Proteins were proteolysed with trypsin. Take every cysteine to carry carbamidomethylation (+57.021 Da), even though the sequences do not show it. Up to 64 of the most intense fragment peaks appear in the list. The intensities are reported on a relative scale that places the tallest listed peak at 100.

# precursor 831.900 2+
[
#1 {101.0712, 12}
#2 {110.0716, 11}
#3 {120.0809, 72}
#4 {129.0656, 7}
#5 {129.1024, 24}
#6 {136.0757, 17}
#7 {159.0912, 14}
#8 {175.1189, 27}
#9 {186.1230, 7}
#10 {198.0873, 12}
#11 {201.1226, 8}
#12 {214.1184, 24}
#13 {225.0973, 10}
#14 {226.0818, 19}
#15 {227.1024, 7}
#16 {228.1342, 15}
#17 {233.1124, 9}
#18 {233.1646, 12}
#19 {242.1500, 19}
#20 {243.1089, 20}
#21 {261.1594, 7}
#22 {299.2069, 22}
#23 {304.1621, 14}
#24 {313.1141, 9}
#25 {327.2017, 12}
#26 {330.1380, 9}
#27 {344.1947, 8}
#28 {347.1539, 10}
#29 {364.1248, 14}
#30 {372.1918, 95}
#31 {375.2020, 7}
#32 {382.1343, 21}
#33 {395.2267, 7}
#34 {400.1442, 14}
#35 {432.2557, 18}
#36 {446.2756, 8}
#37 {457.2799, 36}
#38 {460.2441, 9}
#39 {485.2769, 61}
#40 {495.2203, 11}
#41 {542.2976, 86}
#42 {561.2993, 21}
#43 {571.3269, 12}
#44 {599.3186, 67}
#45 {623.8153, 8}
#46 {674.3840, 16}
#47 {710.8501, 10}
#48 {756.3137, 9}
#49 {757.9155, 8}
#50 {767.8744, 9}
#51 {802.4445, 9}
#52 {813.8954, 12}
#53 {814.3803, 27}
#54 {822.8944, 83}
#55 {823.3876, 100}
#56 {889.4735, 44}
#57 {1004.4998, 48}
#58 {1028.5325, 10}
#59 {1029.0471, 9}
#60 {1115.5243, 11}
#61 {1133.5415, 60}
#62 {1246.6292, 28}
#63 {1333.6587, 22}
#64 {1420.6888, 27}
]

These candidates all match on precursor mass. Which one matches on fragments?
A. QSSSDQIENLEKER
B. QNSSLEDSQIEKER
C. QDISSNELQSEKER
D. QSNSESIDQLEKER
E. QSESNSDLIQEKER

B fits best.

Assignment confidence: firm, 99%
Annotated peaks: 101.0712 a1+; 175.1189 y1+; 201.1226 int. SL; 225.0973 b2-H2O+; 226.0818 b2-NH3+; 242.1500 int. QI; 243.1089 b2+; 304.1621 y2+; 313.1141 b3-NH3+; 330.1380 b3+; 400.1442 b4-NH3+; 432.2557 y3+; 561.2993 y4+; 623.8153 y10++; 674.3840 y5+; 710.8501 y12++; 756.3137 b7-H2O+; 767.8744 y13++; 802.4445 y6+; 822.8944 precursor-H2O++; 823.3876 precursor-NH3++; 889.4735 y7+; 1004.4998 y8+; 1115.5243 y9-H2O+; 1133.5415 y9+; 1246.6292 y10+; 1333.6587 y11+; 1420.6888 y12+